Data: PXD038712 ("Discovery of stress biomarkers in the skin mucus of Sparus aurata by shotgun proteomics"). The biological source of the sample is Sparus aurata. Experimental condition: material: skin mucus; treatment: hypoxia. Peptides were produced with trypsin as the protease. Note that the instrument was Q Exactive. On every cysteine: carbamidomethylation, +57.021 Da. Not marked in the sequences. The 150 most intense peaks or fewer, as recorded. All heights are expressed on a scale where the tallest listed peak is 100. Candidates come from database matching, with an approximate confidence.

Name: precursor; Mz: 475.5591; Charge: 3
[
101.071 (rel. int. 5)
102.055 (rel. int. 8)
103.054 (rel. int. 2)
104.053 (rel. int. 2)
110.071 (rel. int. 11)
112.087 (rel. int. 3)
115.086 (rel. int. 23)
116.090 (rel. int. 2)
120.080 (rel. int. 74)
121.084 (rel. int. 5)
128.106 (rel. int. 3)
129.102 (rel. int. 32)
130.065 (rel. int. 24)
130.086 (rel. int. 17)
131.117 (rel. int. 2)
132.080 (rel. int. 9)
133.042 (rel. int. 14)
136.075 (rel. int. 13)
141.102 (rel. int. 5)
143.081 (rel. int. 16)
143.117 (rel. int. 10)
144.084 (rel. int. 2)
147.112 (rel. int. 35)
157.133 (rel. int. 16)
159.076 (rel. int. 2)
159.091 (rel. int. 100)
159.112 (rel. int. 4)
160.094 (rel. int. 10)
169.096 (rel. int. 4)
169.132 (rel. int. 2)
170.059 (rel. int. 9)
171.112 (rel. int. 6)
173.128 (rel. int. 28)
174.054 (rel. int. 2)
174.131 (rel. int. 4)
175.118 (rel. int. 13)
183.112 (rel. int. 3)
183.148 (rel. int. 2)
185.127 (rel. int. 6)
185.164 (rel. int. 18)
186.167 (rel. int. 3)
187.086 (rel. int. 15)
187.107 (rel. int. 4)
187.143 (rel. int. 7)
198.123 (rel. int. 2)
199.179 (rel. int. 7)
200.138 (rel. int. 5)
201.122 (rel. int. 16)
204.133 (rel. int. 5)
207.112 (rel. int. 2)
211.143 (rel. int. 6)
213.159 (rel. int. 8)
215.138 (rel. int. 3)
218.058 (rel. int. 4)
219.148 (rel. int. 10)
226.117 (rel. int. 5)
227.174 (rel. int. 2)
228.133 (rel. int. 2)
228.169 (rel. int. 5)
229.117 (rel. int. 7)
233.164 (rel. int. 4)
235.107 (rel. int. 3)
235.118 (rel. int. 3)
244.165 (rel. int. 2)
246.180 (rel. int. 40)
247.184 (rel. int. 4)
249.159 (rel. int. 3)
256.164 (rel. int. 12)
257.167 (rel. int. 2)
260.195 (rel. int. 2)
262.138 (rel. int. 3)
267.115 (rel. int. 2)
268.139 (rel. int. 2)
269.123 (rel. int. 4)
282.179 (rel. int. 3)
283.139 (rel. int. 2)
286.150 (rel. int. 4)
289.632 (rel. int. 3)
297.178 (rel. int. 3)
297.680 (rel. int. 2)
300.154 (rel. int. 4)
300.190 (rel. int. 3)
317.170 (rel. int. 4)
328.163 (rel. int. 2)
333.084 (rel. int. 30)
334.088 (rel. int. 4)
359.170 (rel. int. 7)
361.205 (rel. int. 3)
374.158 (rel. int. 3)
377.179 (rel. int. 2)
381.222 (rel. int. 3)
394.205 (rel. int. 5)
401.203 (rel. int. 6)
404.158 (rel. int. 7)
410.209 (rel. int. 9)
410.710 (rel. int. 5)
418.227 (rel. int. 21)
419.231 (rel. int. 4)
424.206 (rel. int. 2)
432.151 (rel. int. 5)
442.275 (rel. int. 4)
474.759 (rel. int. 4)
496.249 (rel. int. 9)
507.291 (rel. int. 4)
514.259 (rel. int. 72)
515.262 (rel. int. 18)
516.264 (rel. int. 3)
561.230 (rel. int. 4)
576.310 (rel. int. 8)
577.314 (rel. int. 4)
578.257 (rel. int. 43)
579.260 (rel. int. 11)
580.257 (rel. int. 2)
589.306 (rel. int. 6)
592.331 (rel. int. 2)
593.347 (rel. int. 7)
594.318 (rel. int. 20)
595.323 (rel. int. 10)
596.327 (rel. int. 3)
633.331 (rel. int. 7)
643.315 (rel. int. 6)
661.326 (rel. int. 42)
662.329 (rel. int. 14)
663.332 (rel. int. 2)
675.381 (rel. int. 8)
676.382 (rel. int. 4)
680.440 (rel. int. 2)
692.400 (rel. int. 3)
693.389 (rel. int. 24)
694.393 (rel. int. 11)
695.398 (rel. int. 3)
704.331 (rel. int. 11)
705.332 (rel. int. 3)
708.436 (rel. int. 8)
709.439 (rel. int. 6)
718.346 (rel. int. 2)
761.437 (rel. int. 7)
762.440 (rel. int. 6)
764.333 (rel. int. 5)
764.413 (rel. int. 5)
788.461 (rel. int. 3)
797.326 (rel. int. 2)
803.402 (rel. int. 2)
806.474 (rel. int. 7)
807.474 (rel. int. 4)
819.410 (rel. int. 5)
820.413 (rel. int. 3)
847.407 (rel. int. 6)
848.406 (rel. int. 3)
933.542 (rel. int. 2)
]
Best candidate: ERLDFWCGDVK - firm
Mods: only the fixed ones
Chemical formula: C63H93N17O19S
Intensity explained: 53%
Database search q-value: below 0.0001
Source protein: 26S proteasome non-ATPase regulatory subunit 13 (PSMD13, A0A671WLZ0)
Organism: Sparus aurata
Marked peaks: 102.055 is a1; 112.087 is imm(R-NH3); 120.080 is imm(F); 121.084 is imm(F) isotope; 129.102 is y1-H2O; 130.086 is y1-NH3; 133.042 is imm(C(cam)); 147.112 is y1; 159.091 is imm(W); 160.094 is imm(W) isotope; 201.122 is int(LD-CO); 218.058 is int(CG); 228.169 is y2-H2O; 229.117 is int(LD); 246.180 is y2; 247.184 is y2 isotope; 268.139 is b2-H2O; 269.123 is b2-NH3; 286.150 is b2; 289.632 is y5++; 333.084 is int(CGD); 334.088 is int(CGD) isotope; 361.205 is y3; 374.158 is y6-NH3++; 381.222 is b3-H2O; 401.203 is y4-NH3; 418.227 is y4; 419.231 is y4 isotope; 424.206 is b6++; 432.151 is int(CGDV); 496.249 is b4-H2O; 514.259 is b4; 515.262 is b4 isotope; 516.264 is b4 2nd isotope; 561.230 is y5-NH3; 578.257 is y5; 579.260 is y5 isotope; 633.331 is a5; 643.315 is b5-H2O; 661.326 is b5; 662.329 is b5 isotope; 663.332 is b5 2nd isotope; 764.333 is y6; 819.410 is a6; 820.413 is a6 isotope; 847.407 is b6; 848.406 is b6 isotope